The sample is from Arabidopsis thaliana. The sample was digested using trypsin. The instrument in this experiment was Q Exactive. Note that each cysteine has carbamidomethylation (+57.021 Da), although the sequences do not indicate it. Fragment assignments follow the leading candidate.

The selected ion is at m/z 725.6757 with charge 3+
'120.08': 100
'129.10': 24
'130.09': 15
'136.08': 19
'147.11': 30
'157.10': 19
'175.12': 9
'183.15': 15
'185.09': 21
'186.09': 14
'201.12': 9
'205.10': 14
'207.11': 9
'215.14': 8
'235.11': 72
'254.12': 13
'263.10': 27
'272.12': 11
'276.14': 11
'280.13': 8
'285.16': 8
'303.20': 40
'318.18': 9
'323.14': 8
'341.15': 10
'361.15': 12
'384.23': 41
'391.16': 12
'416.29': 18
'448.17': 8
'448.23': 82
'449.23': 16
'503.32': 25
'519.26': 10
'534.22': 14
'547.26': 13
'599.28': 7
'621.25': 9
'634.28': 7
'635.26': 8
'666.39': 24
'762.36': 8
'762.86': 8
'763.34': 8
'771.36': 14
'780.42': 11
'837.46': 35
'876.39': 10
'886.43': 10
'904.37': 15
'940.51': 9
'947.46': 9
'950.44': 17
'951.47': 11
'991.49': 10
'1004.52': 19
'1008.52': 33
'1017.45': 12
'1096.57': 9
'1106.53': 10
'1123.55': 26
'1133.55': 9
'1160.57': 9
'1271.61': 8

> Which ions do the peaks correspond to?
Imm-F	120.08
y1-H2O	129.10
y1-NH3	130.09
Imm-Y	136.08
y1	147.11
GV internal	157.10
SP internal	185.09
QG internal	186.09
SI internal	201.12
a2	235.11
SPS-H2O internal	254.12
b2	263.10
SPS internal	272.12
FQ internal	276.14
QGV internal	285.16
y3	303.20
b3	391.16
y4	416.29
y5	503.32
a5	519.26
PSSFD internal	534.22
b5	547.26
b6	634.28
y6	666.39
y15-H2O++	762.36
y15-NH3++	762.86
y15++	771.36
y7	780.42
y8	837.46
y10-NH3	991.49
y10	1008.52
y11-NH3	1106.53
y11	1123.55

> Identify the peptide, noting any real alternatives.
1. DFQGVSPSSFDGNGNYSIGVK: 99%

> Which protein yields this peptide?
Large ribosomal subunit protein uL5c (RPL5, O04603), residues 168 to 188.

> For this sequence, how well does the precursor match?
Theory gives m/z 725.6712; the error is then +6.3 ppm.

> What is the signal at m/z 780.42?
The ion at m/z 780.42 is y7, corresponding to the last 7 residues (NYSIGVK), charge 1+.